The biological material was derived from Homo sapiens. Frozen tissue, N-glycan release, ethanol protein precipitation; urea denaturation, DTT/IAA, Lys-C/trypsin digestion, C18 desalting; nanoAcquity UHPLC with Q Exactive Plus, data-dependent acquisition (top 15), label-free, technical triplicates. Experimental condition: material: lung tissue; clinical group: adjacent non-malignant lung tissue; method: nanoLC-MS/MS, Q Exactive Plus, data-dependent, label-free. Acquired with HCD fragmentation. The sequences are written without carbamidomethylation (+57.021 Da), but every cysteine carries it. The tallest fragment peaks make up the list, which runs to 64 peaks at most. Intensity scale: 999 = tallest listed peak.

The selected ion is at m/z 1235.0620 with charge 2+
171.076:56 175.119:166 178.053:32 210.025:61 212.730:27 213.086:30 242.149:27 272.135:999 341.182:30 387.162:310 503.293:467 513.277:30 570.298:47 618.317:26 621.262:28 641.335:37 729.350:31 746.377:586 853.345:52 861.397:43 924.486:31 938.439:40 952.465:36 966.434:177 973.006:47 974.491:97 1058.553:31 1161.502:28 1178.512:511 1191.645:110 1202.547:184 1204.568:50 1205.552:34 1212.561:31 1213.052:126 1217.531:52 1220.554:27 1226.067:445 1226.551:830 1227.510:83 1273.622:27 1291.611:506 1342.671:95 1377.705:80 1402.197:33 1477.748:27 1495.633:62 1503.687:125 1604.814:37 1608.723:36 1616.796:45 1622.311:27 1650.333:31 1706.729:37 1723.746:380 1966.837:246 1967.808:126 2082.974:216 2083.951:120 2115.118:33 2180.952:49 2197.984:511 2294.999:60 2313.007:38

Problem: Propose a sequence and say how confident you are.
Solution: {"RN[+0.9840]DYATMLPDSTEIDQDTINR": "99%"}

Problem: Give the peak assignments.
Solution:
* 175.119 = y(1)
* 503.293 = y(4)
* 618.317 = y(5)
* 746.377 = y(6)
* 861.397 = y(7)
* 974.491 = y(8)
* 1204.568 = y(10)
* 1291.611 = y(11)
* 1503.687 = y(13)
* 2082.974 = y(18)
* 2197.984 = y(19)
* 2313.007 = y(20)
* 272.135 = b(2)
* 387.162 = b(3)
* 621.262 = b(5)
* 853.345 = b(7)
* 966.434 = b(8)
* 1178.512 = b(10)
* 1495.633 = b(13)
* 1608.723 = b(14)
* 1723.746 = b(15)
* 1966.837 = b(17)
* 2180.952 = b(19)
* 2294.999 = b(20)
* 729.350 = y(6)-NH3
* 1706.729 = b(15)-NH3
* 938.439 = a(8)
* 1226.067 = prec-H2O++
* 1226.551 = prec-NH3++
* 213.086 = internal PD

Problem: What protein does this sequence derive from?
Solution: Collagen alpha-2(VI) chain (COL6A2, P12110), residues 213 to 233.

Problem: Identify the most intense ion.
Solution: Peak m/z 272.135 -> b(2): the first 2 residues (RN), charge 1+.

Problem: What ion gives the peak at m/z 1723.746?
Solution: Ion: b(15). m/z: 1723.746. Corresponds to the first 15 residues (RNDYATMLPDSTEID), charge 1+.